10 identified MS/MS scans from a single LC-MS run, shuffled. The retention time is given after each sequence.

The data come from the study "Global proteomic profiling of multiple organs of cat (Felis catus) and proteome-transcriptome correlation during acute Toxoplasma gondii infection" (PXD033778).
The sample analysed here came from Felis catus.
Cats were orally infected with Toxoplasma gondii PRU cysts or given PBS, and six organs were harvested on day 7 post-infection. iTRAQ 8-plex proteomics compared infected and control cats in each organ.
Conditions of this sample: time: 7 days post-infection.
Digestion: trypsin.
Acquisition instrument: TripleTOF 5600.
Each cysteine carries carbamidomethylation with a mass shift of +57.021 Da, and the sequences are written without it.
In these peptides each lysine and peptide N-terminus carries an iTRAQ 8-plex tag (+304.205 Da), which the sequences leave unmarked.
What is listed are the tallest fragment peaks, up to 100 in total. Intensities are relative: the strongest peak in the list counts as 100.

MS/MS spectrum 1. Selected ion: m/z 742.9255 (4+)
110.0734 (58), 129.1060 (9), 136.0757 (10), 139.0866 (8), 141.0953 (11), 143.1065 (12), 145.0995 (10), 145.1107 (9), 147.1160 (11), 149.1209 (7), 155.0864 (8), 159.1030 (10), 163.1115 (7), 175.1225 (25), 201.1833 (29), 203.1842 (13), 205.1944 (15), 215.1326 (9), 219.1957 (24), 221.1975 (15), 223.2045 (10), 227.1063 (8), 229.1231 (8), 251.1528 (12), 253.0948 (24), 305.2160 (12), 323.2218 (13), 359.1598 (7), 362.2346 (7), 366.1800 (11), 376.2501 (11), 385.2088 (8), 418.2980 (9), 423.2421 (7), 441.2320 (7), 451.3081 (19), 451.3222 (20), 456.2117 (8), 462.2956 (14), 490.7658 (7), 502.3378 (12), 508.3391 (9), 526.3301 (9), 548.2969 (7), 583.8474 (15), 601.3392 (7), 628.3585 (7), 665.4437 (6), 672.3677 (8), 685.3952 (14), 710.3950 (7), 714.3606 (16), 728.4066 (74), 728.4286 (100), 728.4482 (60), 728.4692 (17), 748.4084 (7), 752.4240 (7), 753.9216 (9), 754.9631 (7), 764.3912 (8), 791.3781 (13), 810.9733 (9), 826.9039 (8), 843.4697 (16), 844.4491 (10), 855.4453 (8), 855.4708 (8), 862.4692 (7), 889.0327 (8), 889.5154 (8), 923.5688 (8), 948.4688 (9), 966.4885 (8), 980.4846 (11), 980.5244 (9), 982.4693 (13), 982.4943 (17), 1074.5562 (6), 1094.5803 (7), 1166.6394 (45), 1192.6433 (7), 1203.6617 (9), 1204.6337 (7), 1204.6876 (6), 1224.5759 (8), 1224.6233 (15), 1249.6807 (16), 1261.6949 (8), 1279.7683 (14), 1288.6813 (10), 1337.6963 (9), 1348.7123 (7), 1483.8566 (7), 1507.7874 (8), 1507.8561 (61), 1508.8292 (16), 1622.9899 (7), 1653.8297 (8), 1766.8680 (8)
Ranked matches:
1) AKDQDILDLVGVLHDPETLLR [99%]
Interpreted peaks:
ion	m/z
imm(H)	110.0734
y1	175.1225
cleaved tag	305.2160
internal-LHD	366.1800
b1	376.2501
internal-DLVG	385.2088
b3^2+	462.2956
y8^2+	490.7658
y4	502.3378
b4^2+	526.3301
b5^2+	583.8474
y6	728.4286
b9^2+	810.9733
y7	843.4697
b11^2+	889.0327
b3	923.5688
y8	980.5244
b5	1166.6394
y11	1249.6807
b6	1279.7683
b8	1507.8561
RT (min): 42.2

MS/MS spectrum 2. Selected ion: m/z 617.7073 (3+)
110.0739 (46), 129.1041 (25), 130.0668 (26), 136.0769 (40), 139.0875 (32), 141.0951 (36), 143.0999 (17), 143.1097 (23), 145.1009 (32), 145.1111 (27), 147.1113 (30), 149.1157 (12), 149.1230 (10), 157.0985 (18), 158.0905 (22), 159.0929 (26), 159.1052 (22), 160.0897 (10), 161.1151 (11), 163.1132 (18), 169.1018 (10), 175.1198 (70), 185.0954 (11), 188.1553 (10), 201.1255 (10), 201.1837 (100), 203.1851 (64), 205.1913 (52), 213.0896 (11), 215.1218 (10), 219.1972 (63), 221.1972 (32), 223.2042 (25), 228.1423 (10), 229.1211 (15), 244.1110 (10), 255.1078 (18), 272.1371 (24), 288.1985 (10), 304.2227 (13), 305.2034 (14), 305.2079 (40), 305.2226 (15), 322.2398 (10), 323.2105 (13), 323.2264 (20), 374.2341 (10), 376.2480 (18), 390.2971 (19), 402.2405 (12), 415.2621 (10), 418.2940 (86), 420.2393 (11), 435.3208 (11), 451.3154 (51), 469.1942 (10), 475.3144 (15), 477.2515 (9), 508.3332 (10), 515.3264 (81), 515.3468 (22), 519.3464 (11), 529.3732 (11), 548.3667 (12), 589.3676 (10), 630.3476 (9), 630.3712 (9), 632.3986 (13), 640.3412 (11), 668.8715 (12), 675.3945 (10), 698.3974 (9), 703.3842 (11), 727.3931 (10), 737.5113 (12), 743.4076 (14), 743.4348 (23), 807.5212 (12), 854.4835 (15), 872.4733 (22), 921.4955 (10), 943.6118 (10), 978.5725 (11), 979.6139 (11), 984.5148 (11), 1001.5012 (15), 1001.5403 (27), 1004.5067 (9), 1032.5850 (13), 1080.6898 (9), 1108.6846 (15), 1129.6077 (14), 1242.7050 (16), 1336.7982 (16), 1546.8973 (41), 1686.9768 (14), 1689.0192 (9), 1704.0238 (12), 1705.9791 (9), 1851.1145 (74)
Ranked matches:
1) LKEEIDLLNR [99%]
Interpreted peaks:
ion	m/z
y1-NH3	158.0905
y1	175.1198
y2-NH3	272.1371
cleaved tag	305.2079
a1	390.2971
y3	402.2405
b1	418.2940
y4	515.3264
y5	630.3476
y6	743.4348
y7-H2O	854.4835
y7	872.4733
b3	979.6139
y8-NH3	984.5148
y8	1001.5403
b4	1108.6846
b6	1336.7982
p	1851.1145
RT (min): 31.6

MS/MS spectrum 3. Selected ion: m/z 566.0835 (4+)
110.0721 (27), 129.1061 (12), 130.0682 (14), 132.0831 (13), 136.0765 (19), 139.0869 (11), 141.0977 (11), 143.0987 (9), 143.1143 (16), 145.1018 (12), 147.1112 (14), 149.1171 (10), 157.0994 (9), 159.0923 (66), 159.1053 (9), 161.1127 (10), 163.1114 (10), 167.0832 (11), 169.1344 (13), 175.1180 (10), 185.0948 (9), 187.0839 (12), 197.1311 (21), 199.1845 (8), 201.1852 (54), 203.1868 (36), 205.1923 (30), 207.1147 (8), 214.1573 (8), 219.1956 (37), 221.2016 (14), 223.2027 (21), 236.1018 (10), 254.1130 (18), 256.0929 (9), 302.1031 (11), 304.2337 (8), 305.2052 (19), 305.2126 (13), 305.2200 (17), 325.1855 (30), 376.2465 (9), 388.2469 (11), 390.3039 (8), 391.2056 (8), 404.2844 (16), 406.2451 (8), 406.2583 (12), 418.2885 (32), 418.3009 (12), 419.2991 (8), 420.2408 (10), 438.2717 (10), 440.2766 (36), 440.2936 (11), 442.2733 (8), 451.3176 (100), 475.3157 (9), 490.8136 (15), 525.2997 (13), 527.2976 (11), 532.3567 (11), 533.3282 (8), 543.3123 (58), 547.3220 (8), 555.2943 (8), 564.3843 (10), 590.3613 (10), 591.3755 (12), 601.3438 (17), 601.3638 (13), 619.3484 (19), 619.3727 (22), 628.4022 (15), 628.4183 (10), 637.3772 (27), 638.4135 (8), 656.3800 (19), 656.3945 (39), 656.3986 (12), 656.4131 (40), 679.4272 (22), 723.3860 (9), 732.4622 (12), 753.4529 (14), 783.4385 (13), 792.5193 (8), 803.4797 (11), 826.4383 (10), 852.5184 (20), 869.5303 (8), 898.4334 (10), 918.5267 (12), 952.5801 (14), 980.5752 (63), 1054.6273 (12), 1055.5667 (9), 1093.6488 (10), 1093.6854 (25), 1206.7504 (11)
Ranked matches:
1) THLPVQLLPSSFWK [99%]
Interpreted peaks:
ion	m/z
imm(H)	110.0721
imm(W)	159.0923
cleaved tag	305.2126
internal-PVQ	325.1855
b1	406.2583
internal-LPVQ	438.2717
y1	451.3176
b2-H2O	525.2997
b2	543.3123
y13^3+	619.3727
a3	628.4022
b3	656.3986
b4	753.4529
y11^2+	803.4797
b5	852.5184
a6	952.5801
b6	980.5752
y6	1055.5667
b7	1093.6488
b8	1206.7504
RT (min): 37.6

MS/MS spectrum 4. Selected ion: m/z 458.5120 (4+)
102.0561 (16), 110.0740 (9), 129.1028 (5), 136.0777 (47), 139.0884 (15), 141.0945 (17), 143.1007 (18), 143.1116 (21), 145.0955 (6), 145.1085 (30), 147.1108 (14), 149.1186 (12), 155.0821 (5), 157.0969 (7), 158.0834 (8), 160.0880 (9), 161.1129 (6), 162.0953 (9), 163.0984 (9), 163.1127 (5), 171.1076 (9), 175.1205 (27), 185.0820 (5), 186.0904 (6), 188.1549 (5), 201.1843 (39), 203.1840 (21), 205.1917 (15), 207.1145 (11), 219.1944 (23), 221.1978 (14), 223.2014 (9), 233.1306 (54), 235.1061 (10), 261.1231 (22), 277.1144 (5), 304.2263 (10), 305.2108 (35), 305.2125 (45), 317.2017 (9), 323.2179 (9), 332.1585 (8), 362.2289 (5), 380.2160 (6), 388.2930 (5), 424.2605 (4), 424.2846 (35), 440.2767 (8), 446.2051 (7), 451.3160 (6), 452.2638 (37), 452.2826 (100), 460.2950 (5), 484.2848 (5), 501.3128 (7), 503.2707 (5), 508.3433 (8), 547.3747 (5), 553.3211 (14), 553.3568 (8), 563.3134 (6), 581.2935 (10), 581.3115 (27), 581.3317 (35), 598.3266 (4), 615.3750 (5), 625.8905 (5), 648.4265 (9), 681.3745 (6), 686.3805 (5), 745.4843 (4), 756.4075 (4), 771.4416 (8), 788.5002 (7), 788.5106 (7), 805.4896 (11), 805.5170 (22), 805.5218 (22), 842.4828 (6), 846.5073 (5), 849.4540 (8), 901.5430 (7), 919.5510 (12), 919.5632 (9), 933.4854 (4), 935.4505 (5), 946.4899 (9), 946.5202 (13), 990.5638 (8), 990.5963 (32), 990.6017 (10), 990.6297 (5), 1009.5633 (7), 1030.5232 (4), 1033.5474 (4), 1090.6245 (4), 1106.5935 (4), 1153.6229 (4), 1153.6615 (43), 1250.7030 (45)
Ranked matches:
1) FEPYANPTKR [99%]
Interpreted peaks:
ion	m/z
imm(E)	102.0561
imm(Y)	136.0777
y1	175.1205
cleaved tag	305.2125
internal-PYA	332.1585
a1	424.2846
internal-PYAN	446.2051
b1	452.2826
a2	553.3211
b2-H2O	563.3134
b2	581.3317
y9-H2O^2+	681.3745
y4-NH3	788.5002
y4	805.5218
y5-H2O	901.5430
y5	919.5632
y6	990.6017
y7	1153.6615
y8	1250.7030
RT (min): 21.4

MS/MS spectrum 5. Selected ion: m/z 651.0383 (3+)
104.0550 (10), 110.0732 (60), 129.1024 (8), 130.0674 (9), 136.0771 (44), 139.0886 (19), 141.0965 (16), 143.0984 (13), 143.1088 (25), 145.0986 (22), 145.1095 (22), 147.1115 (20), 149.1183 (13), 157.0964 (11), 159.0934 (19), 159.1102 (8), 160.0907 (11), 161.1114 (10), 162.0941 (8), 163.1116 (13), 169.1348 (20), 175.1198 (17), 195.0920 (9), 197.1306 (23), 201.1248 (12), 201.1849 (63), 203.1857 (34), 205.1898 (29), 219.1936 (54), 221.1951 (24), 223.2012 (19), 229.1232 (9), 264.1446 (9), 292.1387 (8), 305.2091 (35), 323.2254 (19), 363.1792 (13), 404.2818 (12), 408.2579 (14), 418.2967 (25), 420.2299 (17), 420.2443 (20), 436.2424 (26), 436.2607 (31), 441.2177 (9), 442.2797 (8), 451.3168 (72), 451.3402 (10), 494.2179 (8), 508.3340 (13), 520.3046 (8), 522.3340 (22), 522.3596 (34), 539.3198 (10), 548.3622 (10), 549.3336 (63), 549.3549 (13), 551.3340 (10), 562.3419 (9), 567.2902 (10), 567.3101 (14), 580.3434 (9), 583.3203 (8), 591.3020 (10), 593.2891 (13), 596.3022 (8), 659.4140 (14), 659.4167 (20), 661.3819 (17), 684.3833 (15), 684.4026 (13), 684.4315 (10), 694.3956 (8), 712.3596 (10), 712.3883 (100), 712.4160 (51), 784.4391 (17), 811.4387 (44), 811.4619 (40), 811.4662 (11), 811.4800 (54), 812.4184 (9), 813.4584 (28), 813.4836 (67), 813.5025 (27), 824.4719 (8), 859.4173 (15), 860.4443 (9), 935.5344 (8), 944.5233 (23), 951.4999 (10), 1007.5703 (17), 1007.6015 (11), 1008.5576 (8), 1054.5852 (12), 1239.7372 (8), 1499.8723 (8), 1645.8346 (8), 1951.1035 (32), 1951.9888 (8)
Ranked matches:
1) MLYVPVMPGHAK [99%]
Interpreted peaks:
ion	m/z
imm(M)	104.0550
imm(H)	110.0732
imm(Y)	136.0771
internal-PGH	292.1387
cleaved tag	305.2091
internal-PGHA	363.1792
a1	408.2579
b1	436.2607
y1	451.3168
y2	522.3596
b2	549.3336
y3	659.4140
a3	684.4026
b3-H2O	694.3956
b3	712.3883
b4	811.4662
y5	813.4836
y6	944.5233
b6	1007.6015
y9	1239.7372
p	1951.1035
RT (min): 29.4

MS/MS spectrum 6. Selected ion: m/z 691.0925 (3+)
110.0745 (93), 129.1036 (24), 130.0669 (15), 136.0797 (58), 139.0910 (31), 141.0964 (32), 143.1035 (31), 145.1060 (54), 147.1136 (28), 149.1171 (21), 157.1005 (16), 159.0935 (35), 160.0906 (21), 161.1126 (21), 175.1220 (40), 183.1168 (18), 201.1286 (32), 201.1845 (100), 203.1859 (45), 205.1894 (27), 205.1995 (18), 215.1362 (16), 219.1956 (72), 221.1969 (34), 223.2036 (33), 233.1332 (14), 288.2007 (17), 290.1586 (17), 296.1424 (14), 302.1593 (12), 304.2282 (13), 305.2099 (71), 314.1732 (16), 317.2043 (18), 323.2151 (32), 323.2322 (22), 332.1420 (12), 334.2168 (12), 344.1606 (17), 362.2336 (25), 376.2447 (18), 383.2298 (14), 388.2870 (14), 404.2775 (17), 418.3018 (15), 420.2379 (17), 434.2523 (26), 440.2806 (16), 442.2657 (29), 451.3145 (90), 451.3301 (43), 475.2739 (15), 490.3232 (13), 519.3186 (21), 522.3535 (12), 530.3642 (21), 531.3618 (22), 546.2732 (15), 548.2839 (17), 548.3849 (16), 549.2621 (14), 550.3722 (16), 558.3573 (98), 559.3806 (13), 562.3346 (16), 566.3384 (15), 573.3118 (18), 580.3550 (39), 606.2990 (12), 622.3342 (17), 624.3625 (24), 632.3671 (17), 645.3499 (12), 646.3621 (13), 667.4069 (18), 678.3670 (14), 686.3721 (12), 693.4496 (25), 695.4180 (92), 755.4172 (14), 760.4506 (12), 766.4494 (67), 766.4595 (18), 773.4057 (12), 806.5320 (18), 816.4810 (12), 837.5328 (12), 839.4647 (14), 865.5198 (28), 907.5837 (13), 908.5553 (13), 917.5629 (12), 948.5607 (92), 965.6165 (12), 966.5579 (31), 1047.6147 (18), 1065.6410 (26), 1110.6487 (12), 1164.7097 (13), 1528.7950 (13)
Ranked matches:
1) GPVHAVTVVTLLEK [99%]
Interpreted peaks:
ion	m/z
b1	362.2336
y1	451.3145
a3	530.3642
b3	558.3573
y2	580.3550
b10-H2O^2+	624.3625
y3	693.4496
b4	695.4180
b5	766.4494
y4	806.5320
a6	837.5328
b6	865.5198
y5	907.5837
b7-H2O	948.5607
b7	966.5579
b8-H2O	1047.6147
b8	1065.6410
b9	1164.7097
RT (min): 32.6

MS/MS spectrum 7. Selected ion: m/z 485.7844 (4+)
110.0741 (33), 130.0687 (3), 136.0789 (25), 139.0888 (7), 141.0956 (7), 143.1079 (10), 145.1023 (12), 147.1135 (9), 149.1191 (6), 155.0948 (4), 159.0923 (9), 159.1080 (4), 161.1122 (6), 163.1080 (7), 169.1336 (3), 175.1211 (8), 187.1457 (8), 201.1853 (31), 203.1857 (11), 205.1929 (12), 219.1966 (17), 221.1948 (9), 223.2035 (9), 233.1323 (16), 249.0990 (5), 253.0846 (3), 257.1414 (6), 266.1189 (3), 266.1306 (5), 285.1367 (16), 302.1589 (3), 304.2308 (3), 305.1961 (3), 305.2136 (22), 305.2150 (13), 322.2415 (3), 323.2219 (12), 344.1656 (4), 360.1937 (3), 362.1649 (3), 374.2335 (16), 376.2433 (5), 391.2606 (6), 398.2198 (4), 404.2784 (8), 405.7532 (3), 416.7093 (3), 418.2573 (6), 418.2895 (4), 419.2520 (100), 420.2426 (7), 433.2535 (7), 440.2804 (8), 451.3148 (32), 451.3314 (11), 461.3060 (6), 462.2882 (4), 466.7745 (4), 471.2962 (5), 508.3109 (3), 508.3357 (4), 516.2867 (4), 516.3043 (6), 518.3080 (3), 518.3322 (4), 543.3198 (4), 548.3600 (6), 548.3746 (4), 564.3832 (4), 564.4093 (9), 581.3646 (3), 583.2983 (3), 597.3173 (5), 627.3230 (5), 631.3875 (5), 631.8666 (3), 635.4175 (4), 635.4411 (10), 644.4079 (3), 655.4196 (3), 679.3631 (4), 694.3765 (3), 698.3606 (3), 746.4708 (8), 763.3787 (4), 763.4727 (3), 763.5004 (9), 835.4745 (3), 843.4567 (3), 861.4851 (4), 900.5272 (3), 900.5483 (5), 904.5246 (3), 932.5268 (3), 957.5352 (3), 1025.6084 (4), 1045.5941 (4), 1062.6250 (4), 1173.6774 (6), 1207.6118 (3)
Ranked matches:
1) NPYTIFHQALK [99%]
Interpreted peaks:
ion	m/z
imm(H)	110.0741
a1	391.2606
b1	419.2520
y1	451.3148
b2	516.3043
y2	564.4093
y8^2+	631.3875
y3	635.4411
b3	679.3631
y4-NH3	746.4708
b4-NH3	763.3787
y4	763.5004
y5	900.5483
RT (min): 30.8

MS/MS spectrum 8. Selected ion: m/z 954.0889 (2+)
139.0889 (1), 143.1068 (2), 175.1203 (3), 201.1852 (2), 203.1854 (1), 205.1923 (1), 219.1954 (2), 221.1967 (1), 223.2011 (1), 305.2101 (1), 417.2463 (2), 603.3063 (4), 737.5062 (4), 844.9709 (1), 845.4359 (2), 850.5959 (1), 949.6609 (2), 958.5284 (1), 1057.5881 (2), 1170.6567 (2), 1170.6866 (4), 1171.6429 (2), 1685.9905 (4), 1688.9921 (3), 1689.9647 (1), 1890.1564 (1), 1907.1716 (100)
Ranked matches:
1) KLVILEGELER [99%]
Interpreted peaks:
ion	m/z
y1	175.1203
cleaved tag	305.2101
y3	417.2463
y5	603.3063
b1	737.5062
y7	845.4359
b2	850.5959
b3	949.6609
y8	958.5284
y9	1057.5881
y10	1170.6866
p	1907.1716
RT (min): 33.7

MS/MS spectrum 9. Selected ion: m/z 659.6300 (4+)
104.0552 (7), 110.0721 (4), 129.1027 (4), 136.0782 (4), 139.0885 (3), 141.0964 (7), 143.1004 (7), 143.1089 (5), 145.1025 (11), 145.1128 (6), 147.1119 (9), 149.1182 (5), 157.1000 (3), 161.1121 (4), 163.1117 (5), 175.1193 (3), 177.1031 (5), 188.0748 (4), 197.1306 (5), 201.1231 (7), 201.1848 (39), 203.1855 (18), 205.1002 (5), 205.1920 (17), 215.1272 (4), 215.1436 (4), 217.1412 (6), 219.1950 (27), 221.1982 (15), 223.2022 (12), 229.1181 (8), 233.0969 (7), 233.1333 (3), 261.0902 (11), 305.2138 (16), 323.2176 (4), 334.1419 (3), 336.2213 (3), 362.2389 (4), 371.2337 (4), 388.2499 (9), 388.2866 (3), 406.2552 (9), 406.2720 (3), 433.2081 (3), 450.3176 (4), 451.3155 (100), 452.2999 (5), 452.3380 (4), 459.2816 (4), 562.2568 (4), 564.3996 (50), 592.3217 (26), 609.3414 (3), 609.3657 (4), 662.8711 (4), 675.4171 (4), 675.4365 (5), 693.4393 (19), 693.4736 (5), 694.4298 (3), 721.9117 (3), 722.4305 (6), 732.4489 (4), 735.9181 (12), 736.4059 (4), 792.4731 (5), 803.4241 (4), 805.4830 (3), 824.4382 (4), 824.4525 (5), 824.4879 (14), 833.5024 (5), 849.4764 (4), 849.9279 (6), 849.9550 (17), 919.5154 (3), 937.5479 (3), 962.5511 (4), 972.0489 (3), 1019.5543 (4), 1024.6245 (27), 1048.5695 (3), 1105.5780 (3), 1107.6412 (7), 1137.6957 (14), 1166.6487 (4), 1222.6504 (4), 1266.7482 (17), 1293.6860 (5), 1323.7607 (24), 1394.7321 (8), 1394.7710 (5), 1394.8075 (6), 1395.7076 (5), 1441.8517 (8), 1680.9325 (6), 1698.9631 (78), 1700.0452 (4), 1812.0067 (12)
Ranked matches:
1) TADKIEGFLDIMEIK [99%]
Interpreted peaks:
ion	m/z
imm(M)	104.0552
internal-LD-CO	201.1231
internal-LD	229.1181
internal-ME	261.0902
cleaved tag	305.2138
b1	406.2552
internal-GFLD	433.2081
y1	451.3155
b2-H2O	459.2816
y2	564.3996
b3	592.3217
y3-H2O	675.4365
y3	693.4393
internal-ADKI	732.4489
b8^2+	735.9181
b9^2+	792.4731
y4	824.4879
b12^2+	972.0489
b4	1024.6245
b5	1137.6957
b6	1266.7482
b7	1323.7607
b10-H2O	1680.9325
b10	1698.9631
b11	1812.0067
RT (min): 41.5

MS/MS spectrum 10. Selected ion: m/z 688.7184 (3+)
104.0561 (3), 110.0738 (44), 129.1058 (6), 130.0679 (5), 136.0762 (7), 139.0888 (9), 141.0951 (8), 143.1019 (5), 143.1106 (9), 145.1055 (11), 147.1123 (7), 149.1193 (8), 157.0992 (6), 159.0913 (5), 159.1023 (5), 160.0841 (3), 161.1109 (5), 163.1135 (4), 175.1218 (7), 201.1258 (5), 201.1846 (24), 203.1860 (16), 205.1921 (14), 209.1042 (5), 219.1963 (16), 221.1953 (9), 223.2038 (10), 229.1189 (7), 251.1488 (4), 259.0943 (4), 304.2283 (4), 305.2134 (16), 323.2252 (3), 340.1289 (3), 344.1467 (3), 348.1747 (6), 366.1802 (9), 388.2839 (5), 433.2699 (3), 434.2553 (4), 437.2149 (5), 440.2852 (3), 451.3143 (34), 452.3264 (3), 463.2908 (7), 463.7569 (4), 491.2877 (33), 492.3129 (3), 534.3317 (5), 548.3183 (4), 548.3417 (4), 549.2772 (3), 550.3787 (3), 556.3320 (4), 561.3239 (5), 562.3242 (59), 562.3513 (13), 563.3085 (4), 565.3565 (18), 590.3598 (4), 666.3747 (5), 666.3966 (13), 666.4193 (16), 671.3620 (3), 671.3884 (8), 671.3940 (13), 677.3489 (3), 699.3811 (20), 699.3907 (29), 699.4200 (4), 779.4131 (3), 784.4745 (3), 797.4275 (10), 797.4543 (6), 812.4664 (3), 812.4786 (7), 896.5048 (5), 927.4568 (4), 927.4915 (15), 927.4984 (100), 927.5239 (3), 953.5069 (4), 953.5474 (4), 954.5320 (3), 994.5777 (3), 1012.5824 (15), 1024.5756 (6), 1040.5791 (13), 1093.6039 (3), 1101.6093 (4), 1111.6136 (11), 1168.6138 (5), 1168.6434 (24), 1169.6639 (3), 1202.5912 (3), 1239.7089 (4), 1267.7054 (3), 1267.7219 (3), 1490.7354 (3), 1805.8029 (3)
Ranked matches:
1) WAHLDIAGVMTNK [99%]
Interpreted peaks:
ion	m/z
imm(H)	110.0738
imm(W)	159.0913
internal-AH	209.1042
internal-LD	229.1189
internal-HL	251.1488
cleaved tag	305.2134
internal-AHLD	437.2149
y1	451.3143
a1	463.2908
b1	491.2877
a2	534.3317
y2-NH3	548.3417
b2	562.3242
y2	565.3565
y3	666.4193
a3	671.3940
b3	699.3907
a4	784.4745
y4	797.4543
b4	812.4664
y5	896.5048
b5	927.4984
y6	953.5474
a6	1012.5824
y7	1024.5756
b6	1040.5791
b7-H2O	1093.6039
b7	1111.6136
b8	1168.6434
a9	1239.7089
b9	1267.7054
RT (min): 33.2